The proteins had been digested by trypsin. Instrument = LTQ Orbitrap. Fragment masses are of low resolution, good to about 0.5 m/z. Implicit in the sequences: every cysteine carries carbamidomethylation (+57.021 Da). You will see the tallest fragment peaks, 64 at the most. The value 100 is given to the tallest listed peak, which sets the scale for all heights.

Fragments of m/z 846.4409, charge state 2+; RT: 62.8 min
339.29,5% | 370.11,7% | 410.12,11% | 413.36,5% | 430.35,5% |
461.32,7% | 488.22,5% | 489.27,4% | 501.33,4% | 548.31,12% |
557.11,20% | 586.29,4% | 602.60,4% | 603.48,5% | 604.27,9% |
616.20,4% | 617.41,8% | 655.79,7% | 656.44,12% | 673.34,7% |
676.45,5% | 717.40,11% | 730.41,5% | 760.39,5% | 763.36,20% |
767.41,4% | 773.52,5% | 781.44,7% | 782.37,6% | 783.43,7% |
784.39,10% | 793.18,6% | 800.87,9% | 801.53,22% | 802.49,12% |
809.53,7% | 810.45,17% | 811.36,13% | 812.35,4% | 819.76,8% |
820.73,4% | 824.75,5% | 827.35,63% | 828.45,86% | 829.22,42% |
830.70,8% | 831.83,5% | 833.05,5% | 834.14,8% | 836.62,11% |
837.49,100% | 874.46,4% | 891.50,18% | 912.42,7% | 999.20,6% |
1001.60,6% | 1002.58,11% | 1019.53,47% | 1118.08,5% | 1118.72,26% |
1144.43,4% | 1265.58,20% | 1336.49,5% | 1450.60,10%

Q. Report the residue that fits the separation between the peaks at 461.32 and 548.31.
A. A difference of 86.99 is observed; it matches serine (S), residue mass 87.03.

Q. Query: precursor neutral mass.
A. Applying (m/z − 1.00728) × 2 yields 1690.867 Da.

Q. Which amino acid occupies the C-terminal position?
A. Lysine [K].

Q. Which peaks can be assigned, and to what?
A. 461.32 y4; 548.31 y5; 676.45 y6; 763.36 y7; 891.50 y8; 1019.53 y9; 1118.72 y10; 1265.58 y11; 1450.60 y13; 673.34 b6; 801.53 b7; 1144.43 b10; 874.46 y8-NH3; 1001.60 y9-H2O; 1002.58 y9-NH3; 339.29 b3-NH3; 410.12 b4-NH3; 557.11 b5-NH3; 656.44 b6-NH3; 783.43 b7-H2O; 784.39 b7-NH3; 912.42 b8-NH3; 837.49 prec-H2O²⁺; 802.49 b7 iso1

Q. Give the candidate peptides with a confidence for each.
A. QLNAFVQQSQSSLNK
Posterior probability: 0.99
Other candidates: -

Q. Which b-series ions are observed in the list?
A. b6, b7 and b10.

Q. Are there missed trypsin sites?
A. It has none.